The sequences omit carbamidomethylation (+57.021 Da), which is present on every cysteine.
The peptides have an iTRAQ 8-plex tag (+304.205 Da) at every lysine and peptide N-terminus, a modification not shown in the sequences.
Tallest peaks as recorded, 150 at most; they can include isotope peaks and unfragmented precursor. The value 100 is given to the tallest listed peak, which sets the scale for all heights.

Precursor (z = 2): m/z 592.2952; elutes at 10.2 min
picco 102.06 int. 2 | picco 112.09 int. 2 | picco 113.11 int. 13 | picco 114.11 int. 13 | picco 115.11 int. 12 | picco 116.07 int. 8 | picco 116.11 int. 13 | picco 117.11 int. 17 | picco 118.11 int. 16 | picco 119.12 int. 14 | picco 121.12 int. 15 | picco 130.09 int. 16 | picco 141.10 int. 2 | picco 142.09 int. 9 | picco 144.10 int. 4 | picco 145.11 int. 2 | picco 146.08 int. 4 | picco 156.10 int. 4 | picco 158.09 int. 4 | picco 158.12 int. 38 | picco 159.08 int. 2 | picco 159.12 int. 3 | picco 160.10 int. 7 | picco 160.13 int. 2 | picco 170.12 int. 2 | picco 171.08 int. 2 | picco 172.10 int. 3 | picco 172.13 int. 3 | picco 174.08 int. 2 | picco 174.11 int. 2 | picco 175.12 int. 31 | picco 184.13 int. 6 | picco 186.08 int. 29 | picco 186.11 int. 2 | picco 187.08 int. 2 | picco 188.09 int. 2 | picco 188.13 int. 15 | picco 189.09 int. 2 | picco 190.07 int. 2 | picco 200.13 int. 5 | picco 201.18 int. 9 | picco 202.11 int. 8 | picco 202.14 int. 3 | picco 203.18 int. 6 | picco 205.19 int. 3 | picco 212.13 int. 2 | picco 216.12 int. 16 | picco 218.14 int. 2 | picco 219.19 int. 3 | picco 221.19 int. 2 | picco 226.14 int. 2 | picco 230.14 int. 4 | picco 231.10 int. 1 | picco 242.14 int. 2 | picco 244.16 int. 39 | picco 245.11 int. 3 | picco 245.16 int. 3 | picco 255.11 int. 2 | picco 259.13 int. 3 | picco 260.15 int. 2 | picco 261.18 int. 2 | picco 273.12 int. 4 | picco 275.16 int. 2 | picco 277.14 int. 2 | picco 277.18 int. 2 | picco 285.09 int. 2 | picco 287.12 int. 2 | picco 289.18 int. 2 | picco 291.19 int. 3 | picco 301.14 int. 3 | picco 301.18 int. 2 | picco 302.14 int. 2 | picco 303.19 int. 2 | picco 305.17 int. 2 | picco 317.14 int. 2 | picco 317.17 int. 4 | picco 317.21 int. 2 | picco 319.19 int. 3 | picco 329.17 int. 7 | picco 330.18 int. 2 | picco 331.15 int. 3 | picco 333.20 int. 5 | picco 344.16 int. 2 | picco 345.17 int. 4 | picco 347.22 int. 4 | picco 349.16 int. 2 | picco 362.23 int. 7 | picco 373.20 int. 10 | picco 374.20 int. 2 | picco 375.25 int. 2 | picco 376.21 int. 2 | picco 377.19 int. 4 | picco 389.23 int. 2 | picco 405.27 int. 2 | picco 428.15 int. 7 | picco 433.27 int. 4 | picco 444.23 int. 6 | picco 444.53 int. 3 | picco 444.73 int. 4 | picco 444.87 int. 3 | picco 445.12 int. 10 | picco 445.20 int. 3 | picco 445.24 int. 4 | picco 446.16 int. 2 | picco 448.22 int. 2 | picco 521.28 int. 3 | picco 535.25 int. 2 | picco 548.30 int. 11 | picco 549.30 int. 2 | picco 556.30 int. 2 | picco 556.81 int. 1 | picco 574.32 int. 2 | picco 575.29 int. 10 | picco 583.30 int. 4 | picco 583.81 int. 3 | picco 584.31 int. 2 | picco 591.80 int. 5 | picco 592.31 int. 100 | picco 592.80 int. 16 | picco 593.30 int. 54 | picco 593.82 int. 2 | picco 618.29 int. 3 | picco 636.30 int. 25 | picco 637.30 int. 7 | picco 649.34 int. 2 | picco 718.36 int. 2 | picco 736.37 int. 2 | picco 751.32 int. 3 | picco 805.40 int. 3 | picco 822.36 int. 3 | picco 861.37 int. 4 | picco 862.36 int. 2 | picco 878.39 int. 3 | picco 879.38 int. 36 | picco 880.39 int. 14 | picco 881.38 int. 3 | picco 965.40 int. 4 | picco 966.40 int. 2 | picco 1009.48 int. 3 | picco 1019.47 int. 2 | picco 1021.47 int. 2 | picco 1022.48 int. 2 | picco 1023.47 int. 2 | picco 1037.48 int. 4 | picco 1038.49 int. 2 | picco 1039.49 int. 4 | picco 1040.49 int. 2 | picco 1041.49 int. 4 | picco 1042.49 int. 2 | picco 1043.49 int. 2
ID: GADTSSADR 99%
PTMs: only the fixed ones
Molecular formula: C39[13C]7H78N15[15N]O20
Calculated monoisotopic mass: 1182.5783 Da
Precursor mass error: -2.1 ppm
Matched intensity: 26%
Neutral mass: 1182.576 Da
Peak labels: y_1 (175.12), y_6 (636.30), reporter (117.11), reporter (118.11), reporter (121.12), reporter (119.12), reporter (114.11), reporter (113.11), reporter (116.11), reporter (115.11), b_3 (548.30), b_1 (362.23), y_6 M+1 (637.30), y_1-NH3 (158.09), p-H2O²⁺ (583.30), y_2-NH3 (273.12), b_2 (433.27), y_8 (822.36), y_7 (751.32), y_5-H2O²⁺ (259.13), p-H2O²⁺ M+1 (583.81), y_6-H2O (618.29), b_8 (1009.48), b_6-H2O (805.40), y_5 (535.25), y_4 (448.22), a_2 (405.27), b_3 M+1 (549.30), y_3-NH3 (344.16), b_5-H2O (718.36), immonium R-NH3 (112.09), b_4 (649.34), b_5 (736.37), p-H2O²⁺ M+2 (584.31)

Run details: The sample under study is from Rattus rattus. Conditions of this sample: material: INS-1E insulinoma cells; strain: INS-1E. Proteolysis: trypsin. Which instrument and fragmentation? LTQ Orbitrap Velos and HCD.